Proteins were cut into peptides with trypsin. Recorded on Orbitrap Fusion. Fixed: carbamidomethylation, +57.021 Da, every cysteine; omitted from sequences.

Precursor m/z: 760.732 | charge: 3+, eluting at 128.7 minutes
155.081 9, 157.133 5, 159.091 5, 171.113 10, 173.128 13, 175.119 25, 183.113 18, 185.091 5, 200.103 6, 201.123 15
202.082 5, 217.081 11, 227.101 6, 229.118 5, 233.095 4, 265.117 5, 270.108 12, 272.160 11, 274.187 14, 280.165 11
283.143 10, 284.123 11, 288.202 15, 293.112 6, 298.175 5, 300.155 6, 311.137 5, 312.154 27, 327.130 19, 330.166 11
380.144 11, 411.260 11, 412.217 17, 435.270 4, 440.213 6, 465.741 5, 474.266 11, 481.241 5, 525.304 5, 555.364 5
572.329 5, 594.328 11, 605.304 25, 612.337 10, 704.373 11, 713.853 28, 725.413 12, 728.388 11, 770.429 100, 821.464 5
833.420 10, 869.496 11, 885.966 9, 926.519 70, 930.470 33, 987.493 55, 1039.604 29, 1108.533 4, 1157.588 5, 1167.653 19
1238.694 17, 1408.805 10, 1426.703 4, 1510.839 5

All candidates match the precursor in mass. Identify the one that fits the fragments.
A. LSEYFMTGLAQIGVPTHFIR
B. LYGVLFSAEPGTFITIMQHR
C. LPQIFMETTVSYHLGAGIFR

A - LSEYFMTGLAQIGVPTHFIR.

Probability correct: 0.99
Ion assignments: {"770.43": "y_6", "926.52": "y_8", "1039.60": "y_9", "312.15": "b_3-H2O", "175.12": "y_1", "1167.65": "y_10", "183.11": "b_2-H2O", "1238.69": "y_11", "201.12": "b_2", "288.20": "y_2", "173.13": "a_2", "280.17": "int VPT-H2O", "330.17": "b_3", "217.08": "int SE", "380.14": "int SEY", "869.50": "y_7", "272.16": "int TGL", "171.11": "int GL", "1408.81": "y_13", "283.14": "int YF-CO", "885.97": "y_16-NH3^2", "293.11": "int EY", "200.10": "int AQ", "265.12": "int EY-CO", "311.14": "int YF", "298.18": "int VPT", "572.33": "y_4", "233.10": "int MT", "435.27": "y_3"}